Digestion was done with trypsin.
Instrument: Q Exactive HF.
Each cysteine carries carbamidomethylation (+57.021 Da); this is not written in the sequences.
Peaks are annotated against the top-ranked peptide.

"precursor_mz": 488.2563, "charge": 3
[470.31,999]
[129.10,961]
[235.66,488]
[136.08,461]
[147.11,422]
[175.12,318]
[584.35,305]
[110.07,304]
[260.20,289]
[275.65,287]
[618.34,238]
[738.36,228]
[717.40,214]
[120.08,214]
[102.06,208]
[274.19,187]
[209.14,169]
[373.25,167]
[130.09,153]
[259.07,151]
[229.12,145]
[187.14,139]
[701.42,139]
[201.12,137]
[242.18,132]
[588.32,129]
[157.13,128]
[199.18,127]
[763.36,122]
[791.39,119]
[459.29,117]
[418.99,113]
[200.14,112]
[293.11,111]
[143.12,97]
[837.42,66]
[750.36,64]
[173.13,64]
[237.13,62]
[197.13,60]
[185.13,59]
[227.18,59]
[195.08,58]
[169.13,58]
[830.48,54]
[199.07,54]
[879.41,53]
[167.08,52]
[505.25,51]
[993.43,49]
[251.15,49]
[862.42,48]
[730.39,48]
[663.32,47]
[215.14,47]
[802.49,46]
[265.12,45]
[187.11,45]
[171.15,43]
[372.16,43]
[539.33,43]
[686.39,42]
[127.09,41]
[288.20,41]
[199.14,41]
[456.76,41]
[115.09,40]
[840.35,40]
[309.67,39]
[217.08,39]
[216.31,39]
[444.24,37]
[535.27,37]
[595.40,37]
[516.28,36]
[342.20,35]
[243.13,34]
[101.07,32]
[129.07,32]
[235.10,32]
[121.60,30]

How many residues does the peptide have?
It contains 12 residues.

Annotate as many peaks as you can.
175.12 [y1 +R]; 274.19 [y2 +V]; 373.25 [y3 +V]; 470.31 [y4 +P]; 235.66 [y4²⁺]; 584.35 [y5 +N]; 242.18 [b2 +IK]; 750.36 [b6]; 879.41 [b7 +E]; 516.28 [b4-H2O]; 102.06 [immonium E]; 136.08 [immonium Y]

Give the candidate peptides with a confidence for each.
IKYEESENPVVR
Confidence: very strong
Next best: nothing close

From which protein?
Mitochondrial import inner membrane translocase subunit TIM44 (A0A7M7GL85), residues 285 to 296 (other genes whose proteins hold it: 1).

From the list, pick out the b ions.
b2, b6 and b7.